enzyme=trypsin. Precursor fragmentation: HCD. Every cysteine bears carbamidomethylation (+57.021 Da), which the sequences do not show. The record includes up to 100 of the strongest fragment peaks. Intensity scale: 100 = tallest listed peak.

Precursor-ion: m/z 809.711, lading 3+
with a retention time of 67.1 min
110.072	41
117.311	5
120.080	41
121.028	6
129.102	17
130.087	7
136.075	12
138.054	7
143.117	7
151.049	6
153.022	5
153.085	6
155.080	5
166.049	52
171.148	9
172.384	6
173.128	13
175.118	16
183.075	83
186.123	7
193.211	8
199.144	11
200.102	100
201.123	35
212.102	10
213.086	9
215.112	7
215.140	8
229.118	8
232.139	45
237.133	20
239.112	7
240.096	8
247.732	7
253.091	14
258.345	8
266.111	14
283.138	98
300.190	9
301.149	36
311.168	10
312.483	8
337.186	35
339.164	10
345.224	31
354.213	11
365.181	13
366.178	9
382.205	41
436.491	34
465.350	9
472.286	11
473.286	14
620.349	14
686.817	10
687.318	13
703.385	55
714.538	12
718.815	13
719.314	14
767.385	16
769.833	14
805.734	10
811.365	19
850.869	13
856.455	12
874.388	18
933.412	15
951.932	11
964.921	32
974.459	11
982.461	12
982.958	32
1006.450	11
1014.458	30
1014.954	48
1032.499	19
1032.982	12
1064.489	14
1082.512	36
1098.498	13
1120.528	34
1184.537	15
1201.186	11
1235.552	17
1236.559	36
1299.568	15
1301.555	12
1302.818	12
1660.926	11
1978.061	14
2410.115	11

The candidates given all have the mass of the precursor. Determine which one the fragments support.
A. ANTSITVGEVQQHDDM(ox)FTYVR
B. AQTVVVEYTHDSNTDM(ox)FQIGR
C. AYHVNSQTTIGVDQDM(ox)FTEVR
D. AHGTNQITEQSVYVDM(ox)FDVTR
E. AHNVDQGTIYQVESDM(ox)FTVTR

Option: B; peptide: AQTVVVEYTHDSNTDM(ox)FQIGR. Matched b and y ions per candidate: 1 for A, 15 for B, 1 for C, 1 for D and 1 for E.

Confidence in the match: confident, 99%
Fragment annotation: imm H 110.072; imm F 120.080; imm Y 136.075; int. VV-CO 171.148; int. TV-CO 173.128; y1+ 175.118; b2-NH3+ 183.075; int. VV 199.144; b2+ 200.102; int. TV 201.123; y2-NH3+ 215.112; int. VE 229.118; y2+ 232.139; int. TH 239.112; int. HD 253.091; b3-H2O+ 283.138; int. TVV 300.190; b3+ 301.149; y3+ 345.224; b4-H2O+ 382.205; y4+ 473.286; y5+ 620.349; y12-CH4SO++ 686.817; y12-CH4SO++ iso1 687.318; y6-CH4SO+ 703.385; y12++ 718.815; y12++ iso1 719.314; y6+ 767.385; y14++ 850.869; y16++ 964.921; y17-CH4SO++ 982.461; y17++ 1014.458; y17++ iso1 1014.954; b19++ 1098.498; y10+ 1184.537; y11+ 1299.568